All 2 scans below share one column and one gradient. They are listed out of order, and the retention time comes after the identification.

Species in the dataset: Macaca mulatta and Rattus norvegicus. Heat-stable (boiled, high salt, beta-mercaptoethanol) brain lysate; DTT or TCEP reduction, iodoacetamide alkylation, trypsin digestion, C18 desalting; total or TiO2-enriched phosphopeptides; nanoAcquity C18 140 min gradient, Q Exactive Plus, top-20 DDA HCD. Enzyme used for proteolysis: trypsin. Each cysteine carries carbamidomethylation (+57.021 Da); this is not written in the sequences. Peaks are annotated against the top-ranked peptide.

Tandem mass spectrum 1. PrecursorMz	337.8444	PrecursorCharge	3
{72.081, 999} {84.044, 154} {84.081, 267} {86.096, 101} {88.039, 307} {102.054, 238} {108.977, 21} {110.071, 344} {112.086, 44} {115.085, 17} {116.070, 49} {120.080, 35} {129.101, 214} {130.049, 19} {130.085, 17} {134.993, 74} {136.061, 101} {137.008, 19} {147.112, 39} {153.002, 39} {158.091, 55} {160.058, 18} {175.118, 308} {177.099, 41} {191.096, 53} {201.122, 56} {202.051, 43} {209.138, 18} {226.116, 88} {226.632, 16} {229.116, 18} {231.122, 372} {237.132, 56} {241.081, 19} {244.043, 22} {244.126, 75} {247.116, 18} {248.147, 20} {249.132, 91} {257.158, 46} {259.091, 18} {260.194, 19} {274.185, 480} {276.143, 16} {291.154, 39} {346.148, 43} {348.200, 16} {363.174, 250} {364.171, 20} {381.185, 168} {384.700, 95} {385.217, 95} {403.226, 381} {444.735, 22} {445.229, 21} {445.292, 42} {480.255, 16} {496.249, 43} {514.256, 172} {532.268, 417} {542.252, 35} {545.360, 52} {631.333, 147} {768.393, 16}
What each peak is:
- 175.118: y1+
- 274.185: y2+
- 403.226: y3+
- 532.268: y4+
- 631.333: y5+
- 768.393: y6+
- 384.700: y6++
- 244.126: b2+
- 381.185: b3+
- 191.096: b3++
- 480.255: b4+
- 158.091: y1-NH3+
- 257.158: y2-NH3+
- 385.217: y3-H2O+
- 514.256: y4-H2O+
- 226.116: b2-H2O+
- 363.174: b3-H2O+
- 88.039: a1+
- 201.122: int. VE-CO
- 209.138: int. HV-CO
- 229.116: int. VE
- 237.132: int. HV
- 241.081: int. EE-H2O
- 259.091: int. EE
- 72.081: Imm-V
- 84.044: Imm-E-H2O
- 84.081: Imm-K-NH3
- 102.054: Imm-E
- 110.071: Imm-H
- 112.086: Imm-R-NH3
Best match: DKHVEEVR (high)
Elution time: 35.1 minutes

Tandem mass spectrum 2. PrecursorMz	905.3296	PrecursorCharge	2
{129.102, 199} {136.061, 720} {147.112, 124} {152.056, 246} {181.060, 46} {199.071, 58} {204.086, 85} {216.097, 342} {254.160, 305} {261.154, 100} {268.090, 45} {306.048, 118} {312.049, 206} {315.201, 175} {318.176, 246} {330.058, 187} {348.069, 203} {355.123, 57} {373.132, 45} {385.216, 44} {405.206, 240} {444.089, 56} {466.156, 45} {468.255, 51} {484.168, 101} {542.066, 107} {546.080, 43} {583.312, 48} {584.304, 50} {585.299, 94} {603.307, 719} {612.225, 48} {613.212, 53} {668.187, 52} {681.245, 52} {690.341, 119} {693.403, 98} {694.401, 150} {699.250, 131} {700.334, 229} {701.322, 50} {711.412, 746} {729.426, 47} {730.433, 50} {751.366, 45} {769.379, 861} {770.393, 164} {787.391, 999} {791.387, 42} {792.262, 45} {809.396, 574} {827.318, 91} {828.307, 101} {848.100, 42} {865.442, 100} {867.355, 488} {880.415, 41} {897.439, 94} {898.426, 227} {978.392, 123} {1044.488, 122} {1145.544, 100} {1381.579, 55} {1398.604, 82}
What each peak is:
- 147.112: y1+
- 261.154: y3+
- 318.176: y4+
- 405.206: y5+
- 603.307: y7+
- 690.341: y8+
- 787.391: y9+
- 1044.488: y11+
- 1145.544: y12+
- 216.097: b2+
- 129.102: y1-H2O+
- 585.299: y7-H2O+
- 769.379: y9-H2O+
- 897.439: y10-H2O+
- 898.426: y10-NH3+
- 199.071: b2-NH3+
- 668.187: b6-H3PO4+
Best match: SQS[Phospho]S[Phospho]DTEQPSPTSGGGK (fairly high)
Elution time: 31.2 minutes